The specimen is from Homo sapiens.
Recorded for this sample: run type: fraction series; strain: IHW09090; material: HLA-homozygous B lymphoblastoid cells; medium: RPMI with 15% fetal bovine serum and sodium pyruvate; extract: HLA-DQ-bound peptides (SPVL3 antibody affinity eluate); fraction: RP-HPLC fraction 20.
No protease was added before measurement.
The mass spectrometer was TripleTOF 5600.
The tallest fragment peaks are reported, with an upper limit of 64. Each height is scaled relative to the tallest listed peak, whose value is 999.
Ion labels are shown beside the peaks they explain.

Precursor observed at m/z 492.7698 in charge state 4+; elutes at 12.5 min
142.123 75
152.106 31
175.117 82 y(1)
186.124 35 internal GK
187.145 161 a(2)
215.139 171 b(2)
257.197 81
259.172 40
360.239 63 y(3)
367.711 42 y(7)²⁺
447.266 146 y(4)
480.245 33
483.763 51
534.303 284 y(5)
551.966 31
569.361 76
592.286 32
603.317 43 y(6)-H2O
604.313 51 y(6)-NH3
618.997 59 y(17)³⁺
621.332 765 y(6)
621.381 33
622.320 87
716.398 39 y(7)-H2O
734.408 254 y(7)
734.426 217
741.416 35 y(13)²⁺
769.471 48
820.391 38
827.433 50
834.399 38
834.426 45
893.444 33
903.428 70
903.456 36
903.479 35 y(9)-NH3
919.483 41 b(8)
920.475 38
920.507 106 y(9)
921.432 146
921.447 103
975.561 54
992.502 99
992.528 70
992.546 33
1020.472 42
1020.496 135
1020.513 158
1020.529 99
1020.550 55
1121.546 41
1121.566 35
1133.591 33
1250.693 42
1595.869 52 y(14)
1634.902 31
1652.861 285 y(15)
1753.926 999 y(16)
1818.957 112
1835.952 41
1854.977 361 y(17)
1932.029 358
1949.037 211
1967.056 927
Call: LTTGNYRIESVLSSSGKR (99%)
Modified residues: none
Chemical formula: C83H142N26O29
Calculated monoisotopic mass: 1967.0436 Da
Precursor error: +3.3 ppm
Intensity explained: 51%
Bonds covered: 13 of 17
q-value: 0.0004
Organism: Homo sapiens
Precursor neutral mass: 1967.050 Da
Residues the ladder does not order: Y6-I8, S10-V11, G16-K17